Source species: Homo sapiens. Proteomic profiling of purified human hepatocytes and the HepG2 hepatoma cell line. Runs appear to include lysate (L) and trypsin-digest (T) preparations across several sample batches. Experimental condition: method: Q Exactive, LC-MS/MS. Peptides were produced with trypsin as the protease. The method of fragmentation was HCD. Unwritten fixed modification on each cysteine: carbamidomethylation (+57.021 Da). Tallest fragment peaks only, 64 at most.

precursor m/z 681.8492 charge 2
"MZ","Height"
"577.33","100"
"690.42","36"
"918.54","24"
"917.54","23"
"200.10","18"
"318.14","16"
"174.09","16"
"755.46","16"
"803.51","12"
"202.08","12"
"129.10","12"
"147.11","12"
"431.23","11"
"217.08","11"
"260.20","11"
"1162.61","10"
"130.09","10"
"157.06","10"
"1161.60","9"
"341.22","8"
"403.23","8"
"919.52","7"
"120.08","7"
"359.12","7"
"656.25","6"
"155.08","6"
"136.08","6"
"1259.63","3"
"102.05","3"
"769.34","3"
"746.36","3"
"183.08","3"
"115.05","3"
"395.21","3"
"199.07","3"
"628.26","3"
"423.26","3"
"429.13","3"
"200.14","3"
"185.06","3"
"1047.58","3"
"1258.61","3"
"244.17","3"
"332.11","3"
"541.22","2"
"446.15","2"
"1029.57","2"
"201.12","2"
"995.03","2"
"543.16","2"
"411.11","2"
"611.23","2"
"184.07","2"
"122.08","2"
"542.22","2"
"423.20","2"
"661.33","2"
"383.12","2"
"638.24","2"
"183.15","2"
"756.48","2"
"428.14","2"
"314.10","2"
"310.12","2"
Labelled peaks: 147.11: y1 +K | 260.20: y2 +L | 423.26: y3 +Y | 577.33: y5 +PG | 690.42: y6 +L | 803.51: y7 +L | 917.54: y8 +N | 202.08: b2 +NS | 446.15: b4 +N(+0.98)E | 129.10: y1-H2O | 130.09: y1-NH3 | 1029.57: y9-NH3 | 184.07: b2-H2O | 185.06: b2-NH3 | 428.14: b4-H2O | 429.13: b4-NH3 | 543.16: b5-NH3 | 656.25: b6-NH3 | 769.34: b7-NH3 | 174.09: a2 | 155.08: int. PG | 314.10: int. SN(+0.98)E-H2O | 318.14: int. PGY | 332.11: int. SN(+0.98)E | 341.22: int. NLL | 359.12: int. N(+0.98)EN | 431.23: int. LPGY | 102.05: imm E | 136.08: imm Y
Best match: NSN(+0.98)ENLLPGYLK
Reliability: fair
Could also be: NSNEN(+0.98)LLPGYLK [speculative]
From protein: Serine beta-lactamase-like protein LACTB, mitochondrial (LACTB, P83111) | Position in protein: 425-436 | Precursor neutral mass: 1361.684 Da